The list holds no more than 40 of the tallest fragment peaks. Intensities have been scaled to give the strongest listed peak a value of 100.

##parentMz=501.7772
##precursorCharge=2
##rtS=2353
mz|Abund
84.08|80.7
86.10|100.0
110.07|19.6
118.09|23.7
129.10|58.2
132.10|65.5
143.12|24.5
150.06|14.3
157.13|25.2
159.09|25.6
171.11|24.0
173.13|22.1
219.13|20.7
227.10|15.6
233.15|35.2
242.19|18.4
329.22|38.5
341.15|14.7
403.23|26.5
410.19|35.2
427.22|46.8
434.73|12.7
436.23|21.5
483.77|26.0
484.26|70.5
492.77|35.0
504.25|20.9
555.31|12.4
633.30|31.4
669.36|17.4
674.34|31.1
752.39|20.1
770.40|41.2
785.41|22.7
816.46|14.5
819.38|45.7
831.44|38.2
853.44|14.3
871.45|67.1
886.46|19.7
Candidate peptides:
1) KLSPENTTL | very high
Mods: none | Elemental formula: C43H75N11O16 | Precursor neutral mass: 1001.540 Da
Assignments: Imm-L/I 86.10 | Imm-K-17 84.08 | b8 871.45 | y1 132.10 | b8-18^2 427.22 | b7 770.40 | b3 329.22 | y2 233.15 | precursor-18^2 492.77 | y6 674.34 | b8^2 436.23 | b7-18 752.39 | b2 242.19 | b6 669.36 | internal PE 227.10 | internal PEN 341.15 | b8-18 853.44 | b5 555.31

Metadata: The specimen is from Homo sapiens. Conditions of this sample: run type: fraction series; strain: SK-N-MC expressing HLA-A*02:01; material: cells; health: Ewing sarcoma; treatment: interferon gamma; dose: 100 IU/mL; time: 24 h; extract: HLA class I peptides (bb7.2 immunoprecipitation); fraction: 4. Peptides analyzed as is, no protease digest. Mass spectrometer Orbitrap Fusion, fragmentation HCD.